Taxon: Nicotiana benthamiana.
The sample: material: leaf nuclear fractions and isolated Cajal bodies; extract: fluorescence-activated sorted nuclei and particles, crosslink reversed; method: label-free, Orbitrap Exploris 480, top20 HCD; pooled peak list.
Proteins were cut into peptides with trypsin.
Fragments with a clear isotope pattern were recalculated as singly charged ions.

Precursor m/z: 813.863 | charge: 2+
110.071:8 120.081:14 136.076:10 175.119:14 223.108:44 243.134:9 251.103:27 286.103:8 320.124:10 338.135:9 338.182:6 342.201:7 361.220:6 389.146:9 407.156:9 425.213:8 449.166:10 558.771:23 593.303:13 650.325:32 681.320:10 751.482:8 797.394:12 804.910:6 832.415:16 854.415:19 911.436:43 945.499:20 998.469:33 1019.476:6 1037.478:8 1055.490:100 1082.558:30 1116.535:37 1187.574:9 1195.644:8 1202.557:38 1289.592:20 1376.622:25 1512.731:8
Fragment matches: 175.12 is y1+, 338.18 is y2+, 425.21 is y3+, 593.30 is y5+, 650.33 is y6+, 797.39 is y7+, 854.42 is y8+, 911.44 is y9+, 998.47 is y10+, 1055.49 is y11+, 1202.56 is y12+, 1289.59 is y13+, 1376.62 is y14+, 251.10 is b2+, 338.14 is b3+, 1037.48 is y11-H2O+, 320.12 is b3-H2O+, 407.16 is b4-H2O+, 223.11 is a2+, 120.08 is Imm-F, 136.08 is Imm-Y
Best match: SYSSFGSGGFGPASYR
Match confidence: confident
PTMs: none; Chemical formula: C73H99N19O24; Calculated mass: 1625.7110 Da; Neutral mass: 1625.711 Da; Stretches of unproven order: S1-Y2, P12-A13